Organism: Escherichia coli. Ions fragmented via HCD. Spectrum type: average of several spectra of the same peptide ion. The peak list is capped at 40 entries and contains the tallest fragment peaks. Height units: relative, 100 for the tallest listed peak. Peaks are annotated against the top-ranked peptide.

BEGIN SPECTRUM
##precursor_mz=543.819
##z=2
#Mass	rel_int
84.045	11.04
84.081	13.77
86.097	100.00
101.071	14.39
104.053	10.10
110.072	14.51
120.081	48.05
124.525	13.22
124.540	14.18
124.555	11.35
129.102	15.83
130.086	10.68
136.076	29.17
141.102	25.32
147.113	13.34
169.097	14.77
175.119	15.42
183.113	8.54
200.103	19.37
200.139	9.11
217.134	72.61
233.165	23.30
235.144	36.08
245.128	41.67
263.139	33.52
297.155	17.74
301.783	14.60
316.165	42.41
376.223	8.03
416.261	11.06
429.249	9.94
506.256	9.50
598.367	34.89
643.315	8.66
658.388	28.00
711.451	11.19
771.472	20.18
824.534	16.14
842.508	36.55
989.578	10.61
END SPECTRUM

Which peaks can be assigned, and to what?
imm L/I = 86.097 | a2+ = 217.134 | imm F = 120.081 | b3+ = 316.165 | b2+ = 245.128 | y8+ = 842.508 | y6+ = 658.388 | y7+ = 771.472 | y1+ = 175.119 | y4+ = 416.261 | imm E-H2O = 84.045 | y9+ = 989.578 | b4+ = 429.249

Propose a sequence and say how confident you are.
PFALIEVAAR (confident, 99%)

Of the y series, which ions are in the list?
y1, y4, y6, y7, y8 and y9.

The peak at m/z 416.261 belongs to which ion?
That peak, m/z 416.261, is y4+: the last 4 residues (VAAR), charge 1+.

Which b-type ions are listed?
b2, b3 and b4.